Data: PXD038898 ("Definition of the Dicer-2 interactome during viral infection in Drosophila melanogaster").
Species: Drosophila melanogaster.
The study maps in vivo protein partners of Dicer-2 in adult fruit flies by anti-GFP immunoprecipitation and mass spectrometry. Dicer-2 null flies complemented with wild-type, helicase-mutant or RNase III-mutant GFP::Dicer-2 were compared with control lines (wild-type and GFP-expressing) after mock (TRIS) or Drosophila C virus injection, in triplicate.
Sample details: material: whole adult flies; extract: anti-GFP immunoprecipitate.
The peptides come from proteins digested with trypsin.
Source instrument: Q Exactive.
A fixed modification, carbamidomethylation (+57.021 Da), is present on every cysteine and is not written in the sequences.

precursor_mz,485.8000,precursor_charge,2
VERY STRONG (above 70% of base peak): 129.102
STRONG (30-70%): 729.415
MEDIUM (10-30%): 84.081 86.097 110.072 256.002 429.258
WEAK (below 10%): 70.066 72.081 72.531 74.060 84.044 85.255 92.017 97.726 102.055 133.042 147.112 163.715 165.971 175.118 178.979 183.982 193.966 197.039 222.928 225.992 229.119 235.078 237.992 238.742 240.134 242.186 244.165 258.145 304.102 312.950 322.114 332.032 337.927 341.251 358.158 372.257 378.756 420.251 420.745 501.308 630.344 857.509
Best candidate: IKVEEKPK
P(correct): 99%
Mods: none
Formula: C44H79N11O13
Monoisotopic mass: 969.5859 Da
Mass error: -0.4 ppm
Share of listed intensity explained: 68%
Cleavages seen: 7 of 7
Measured neutral mass: 969.585 Da
Residues whose order the peaks leave open: none
Peak annotations: {"70.066": "P immonium", "72.081": "V immonium", "84.044": "E-H2O immonium", "84.081": "K-NH3 immonium", "86.097": "L/I immonium", "102.055": "E immonium", "129.102": "y1-H2O", "147.112": "y1", "242.186": "b2", "244.165": "y2", "341.251": "b3", "358.158": "int VEE", "372.257": "y3", "420.251": "y7-H2O(2+)", "420.745": "y7-NH3(2+)", "429.258": "y7(2+)", "501.308": "y4", "630.344": "y5", "729.415": "y6", "857.509": "y7"}